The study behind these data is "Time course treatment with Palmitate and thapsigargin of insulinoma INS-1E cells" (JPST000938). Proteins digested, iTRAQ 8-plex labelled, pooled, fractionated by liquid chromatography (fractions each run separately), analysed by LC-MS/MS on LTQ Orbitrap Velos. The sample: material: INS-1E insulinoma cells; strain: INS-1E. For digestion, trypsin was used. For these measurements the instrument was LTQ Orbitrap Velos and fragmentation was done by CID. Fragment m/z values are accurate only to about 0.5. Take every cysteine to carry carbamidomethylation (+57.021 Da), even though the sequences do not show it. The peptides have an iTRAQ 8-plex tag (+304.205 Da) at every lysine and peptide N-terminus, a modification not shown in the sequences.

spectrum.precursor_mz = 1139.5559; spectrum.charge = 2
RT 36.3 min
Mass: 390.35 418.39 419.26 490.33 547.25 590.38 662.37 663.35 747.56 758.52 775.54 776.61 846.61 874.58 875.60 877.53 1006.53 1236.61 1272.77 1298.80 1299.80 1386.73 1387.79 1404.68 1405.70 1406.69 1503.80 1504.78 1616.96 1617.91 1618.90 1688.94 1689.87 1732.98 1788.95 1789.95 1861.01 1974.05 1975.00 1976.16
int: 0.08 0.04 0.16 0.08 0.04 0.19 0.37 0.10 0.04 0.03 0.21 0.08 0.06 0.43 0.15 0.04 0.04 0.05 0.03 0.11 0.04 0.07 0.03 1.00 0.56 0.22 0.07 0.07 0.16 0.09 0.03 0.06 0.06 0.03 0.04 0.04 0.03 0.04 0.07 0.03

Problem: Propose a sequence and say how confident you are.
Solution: NAGDLVPATEETADAESGAR 99%

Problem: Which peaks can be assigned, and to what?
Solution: 1404.68 y14 | 1405.70 y14 isotope | 874.58 b6 | 662.37 b4 | 775.54 b5 | 590.38 y6 | 419.26 b1 | 1616.96 y16 | 875.60 b6 isotope | 663.35 b4 isotope | 1617.91 y16 isotope | 776.61 b5 isotope | 390.35 y4 | 490.33 b2 | 1503.80 y15 | 1386.73 y14-H2O | 1504.78 y15 isotope | 1689.87 b14 isotope | 1688.94 b14 | 846.61 a6 | 1236.61 y12 | 547.25 b3 | 1789.95 y18 isotope | 1006.53 y10 | 877.53 y9 | 747.56 a5 | 1788.95 y18 | 1387.79 y14-H2O isotope | 758.52 b5-NH3 | 1861.01 a16 | 1272.77 b10

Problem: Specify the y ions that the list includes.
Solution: y4, y6, y9, y10, y12, y14, y15, y16 and y18.

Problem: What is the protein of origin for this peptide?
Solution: CDKN2A-interacting protein (Cdkn2aip, Q5U2X0, Rattus norvegicus), residues 42 to 61.

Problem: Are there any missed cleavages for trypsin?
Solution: None.